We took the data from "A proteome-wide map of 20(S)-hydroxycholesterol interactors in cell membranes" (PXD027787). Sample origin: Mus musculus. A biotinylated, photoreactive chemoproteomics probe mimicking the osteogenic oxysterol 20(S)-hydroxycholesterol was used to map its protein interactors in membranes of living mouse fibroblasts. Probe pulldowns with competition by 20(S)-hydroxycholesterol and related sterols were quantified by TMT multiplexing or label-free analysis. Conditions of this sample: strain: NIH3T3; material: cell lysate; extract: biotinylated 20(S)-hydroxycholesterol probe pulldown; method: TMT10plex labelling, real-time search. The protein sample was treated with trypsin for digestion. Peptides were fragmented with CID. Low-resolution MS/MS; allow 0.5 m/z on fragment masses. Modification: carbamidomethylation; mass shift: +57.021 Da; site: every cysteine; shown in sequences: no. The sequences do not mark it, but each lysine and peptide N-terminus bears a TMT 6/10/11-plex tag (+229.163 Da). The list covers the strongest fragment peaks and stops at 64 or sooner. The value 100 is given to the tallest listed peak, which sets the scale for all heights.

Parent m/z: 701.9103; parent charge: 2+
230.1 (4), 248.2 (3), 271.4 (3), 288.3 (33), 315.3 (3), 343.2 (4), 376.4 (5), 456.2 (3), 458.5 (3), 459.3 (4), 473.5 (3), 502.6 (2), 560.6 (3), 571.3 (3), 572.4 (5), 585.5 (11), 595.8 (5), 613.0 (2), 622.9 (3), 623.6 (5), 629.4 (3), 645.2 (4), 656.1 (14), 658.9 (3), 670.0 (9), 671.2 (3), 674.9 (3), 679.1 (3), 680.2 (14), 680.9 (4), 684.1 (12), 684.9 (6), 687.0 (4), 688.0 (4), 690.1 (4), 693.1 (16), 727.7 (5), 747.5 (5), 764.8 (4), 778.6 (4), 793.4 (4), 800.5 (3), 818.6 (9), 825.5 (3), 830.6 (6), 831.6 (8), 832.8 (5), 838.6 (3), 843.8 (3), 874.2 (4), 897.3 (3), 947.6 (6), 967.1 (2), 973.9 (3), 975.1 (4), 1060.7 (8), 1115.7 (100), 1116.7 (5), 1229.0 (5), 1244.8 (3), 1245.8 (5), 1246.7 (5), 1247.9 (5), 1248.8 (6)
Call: LLEAGSSLDIR - 99%
Modified residues: only the fixed ones
Formula: C58[13C]4H108N15[15N]O20
Calculated mass: 1401.8030 Da
Precursor error: +2.1 ppm
Explained intensity: 45%
Bonds covered: 5 of 10
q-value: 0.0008
Precursor neutral mass: 1401.806 Da
Residues the ladder does not order: G5-D9, I10-R11
Interpreted peaks: 288.3 [y2], 315.3 [a1], 585.5 [b3], 693.1 [prec-H2O++], 747.5 [y7], 818.6 [y8], 947.6 [y9], 1060.7 [y10], 1115.7 [b9], 1116.7 [b9 13C]